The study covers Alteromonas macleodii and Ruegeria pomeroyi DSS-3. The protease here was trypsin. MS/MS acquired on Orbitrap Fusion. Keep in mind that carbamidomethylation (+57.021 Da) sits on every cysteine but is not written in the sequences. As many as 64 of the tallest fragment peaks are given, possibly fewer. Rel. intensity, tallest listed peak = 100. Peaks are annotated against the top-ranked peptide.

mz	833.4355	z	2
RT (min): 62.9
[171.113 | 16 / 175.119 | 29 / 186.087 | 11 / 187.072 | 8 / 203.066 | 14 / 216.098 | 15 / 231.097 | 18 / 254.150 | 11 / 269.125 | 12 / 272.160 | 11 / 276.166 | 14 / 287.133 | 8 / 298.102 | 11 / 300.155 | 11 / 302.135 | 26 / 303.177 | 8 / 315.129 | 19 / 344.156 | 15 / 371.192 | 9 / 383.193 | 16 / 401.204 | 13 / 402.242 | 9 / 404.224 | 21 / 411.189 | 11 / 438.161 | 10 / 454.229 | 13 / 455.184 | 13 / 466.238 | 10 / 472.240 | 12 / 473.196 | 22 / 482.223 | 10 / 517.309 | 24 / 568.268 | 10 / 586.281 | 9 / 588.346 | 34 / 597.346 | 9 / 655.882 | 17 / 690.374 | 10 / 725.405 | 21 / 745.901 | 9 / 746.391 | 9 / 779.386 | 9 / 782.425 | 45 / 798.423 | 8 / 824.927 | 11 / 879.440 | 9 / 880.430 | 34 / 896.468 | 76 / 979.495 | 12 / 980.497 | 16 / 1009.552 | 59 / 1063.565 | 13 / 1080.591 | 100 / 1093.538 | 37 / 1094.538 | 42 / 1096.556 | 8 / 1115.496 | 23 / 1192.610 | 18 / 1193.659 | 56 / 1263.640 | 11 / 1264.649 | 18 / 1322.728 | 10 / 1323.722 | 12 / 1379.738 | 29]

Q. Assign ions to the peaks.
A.
  175.119 y1
  186.087 QG internal
  187.072 GE internal
  216.098 SQ internal
  269.125 b3-H2O
  276.166 y2
  287.133 b3
  300.155 GEI internal
  315.129 QGE internal
  344.156 b4
  371.192 GEIA internal
  404.224 y3
  455.184 b5-H2O
  473.196 b5
  517.309 y4
  568.268 b6-H2O
  586.281 b6
  588.346 y5
  597.346 y11^2+
  690.374 y13^2+
  725.405 y6
  782.425 y7
  824.927 p-NH3^2+
  879.440 y8-NH3
  896.468 y8
  1009.552 y9
  1063.565 y10-NH3
  1080.591 y10
  1379.738 y13

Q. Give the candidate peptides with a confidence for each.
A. ASQGEIALNGHALQTR
Probability correct: 99%
Another precursor seems to contribute: AVTEAVNVTNQAYQR, 2+, precursor 832.43. Ions: b2 171.113, b3 272.160, y2 303.177, b4 401.204, y3 466.238, b5 472.240, y7 880.430, y8 979.495, y9 1093.538, y10 1192.610, y11 1263.640